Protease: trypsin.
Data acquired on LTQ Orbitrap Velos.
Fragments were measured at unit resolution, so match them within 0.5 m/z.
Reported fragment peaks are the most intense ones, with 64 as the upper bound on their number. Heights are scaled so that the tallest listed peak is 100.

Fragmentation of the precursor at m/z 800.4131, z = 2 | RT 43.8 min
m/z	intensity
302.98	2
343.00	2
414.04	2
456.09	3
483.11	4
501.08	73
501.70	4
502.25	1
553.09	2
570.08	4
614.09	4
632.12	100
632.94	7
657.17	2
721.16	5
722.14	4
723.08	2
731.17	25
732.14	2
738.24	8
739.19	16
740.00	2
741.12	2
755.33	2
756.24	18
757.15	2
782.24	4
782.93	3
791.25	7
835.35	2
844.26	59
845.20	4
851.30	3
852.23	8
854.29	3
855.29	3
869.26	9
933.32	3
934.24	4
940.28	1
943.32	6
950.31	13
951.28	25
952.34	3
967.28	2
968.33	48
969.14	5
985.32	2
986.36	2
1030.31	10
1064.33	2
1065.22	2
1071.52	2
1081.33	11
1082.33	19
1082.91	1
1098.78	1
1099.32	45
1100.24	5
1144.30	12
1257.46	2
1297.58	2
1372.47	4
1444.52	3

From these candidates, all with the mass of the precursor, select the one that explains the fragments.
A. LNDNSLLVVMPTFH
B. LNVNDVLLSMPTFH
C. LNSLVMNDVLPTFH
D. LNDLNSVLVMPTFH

The answer is LNDLNSVLVMPTFH, option D.

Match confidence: confident
Peaks accounted for: 302.98: y2; 343.00: b3; 456.09: b4; 483.11: y4-H2O; 501.08: y4; 553.09: b5-NH3; 570.08: b5; 614.09: y5-H2O; 632.12: y5; 632.94: y5 isotope; 657.17: b6; 731.17: y6; 732.14: y6 isotope; 738.24: b7-H2O; 739.19: b7-NH3; 740.00: b7-NH3 isotope; 756.24: b7; 757.15: b7 isotope; 791.25: precursor-H2O++; 844.26: y7; 845.20: y7 isotope; 851.30: b8-H2O; 852.23: b8-NH3; 869.26: b8; 943.32: y8; 950.31: b9-H2O; 951.28: b9-NH3; 952.34: b9-NH3 isotope; 968.33: b9; 969.14: b9 isotope; 1030.31: y9; 1081.33: b10-H2O; 1082.33: b10-NH3; 1099.32: b10; 1100.24: b10 isotope; 1144.30: y10; 1257.46: y11; 1297.58: b12; 1372.47: y12; 1444.52: b13